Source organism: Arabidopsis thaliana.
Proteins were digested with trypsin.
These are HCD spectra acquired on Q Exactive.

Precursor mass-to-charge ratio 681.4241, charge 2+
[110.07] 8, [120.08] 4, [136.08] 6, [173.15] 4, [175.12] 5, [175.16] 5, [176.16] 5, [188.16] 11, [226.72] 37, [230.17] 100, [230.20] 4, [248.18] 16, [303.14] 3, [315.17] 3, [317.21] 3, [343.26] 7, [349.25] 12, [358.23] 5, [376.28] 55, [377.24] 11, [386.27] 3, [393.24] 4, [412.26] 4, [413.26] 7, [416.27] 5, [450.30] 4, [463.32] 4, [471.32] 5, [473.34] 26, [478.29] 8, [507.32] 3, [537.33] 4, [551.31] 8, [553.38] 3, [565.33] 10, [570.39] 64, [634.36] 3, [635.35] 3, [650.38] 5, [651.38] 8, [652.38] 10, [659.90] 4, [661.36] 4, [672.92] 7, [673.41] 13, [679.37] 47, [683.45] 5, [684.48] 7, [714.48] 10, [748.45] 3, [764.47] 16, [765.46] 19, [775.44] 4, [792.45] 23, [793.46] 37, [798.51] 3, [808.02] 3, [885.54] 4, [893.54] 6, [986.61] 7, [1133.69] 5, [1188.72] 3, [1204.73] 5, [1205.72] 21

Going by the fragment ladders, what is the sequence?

A neutral mass of 1360.834 Da follows from the precursor at m/z 681.4241 with charge 2+.

Series: y; read from: C-terminus; start: water plus a proton (19.018):
y1 376.28: +357.26 = K(+229.16)
y2 473.34: +97.06 = P
y3 570.39: +97.05 = P
The whole peptide (MH+) lies 791.45 above the last y ion, matching an unresolved gap

b ions read from the N-terminal end; the starting point is a proton (1.007):
b1 377.24: +376.23 = F with the terminal +229.16
b2 478.29: +101.05 = T
b3 565.33: +87.04 = S
b4 679.37: +114.04 = N
b5 792.45: +113.08 = L/I
Beyond the last b ion, up to the whole peptide (MH+, less water): 551.38 = an unresolved gap

The matched peptide is [TMT6plex]-FTSNLPPK[TMT6plex], calculated mass 1360.812 Da. The steps do not tell L from I, so the letters chosen there are not shown by the ladders.

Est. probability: 99%
Peak annotations:
y1 376.28
y2 473.34
y3 570.39
b1 377.24
b2 478.29
b3 565.33
b4 679.37
b5 792.45
b4-18 661.36
b5-17 775.44
a1 349.25
a2 450.30
a3 537.33
a4 651.38
a5 764.47
precursor-17^2 672.92
internal TSN 303.14
internal SNL 315.17
Imm-F 120.08
tag ion 230.17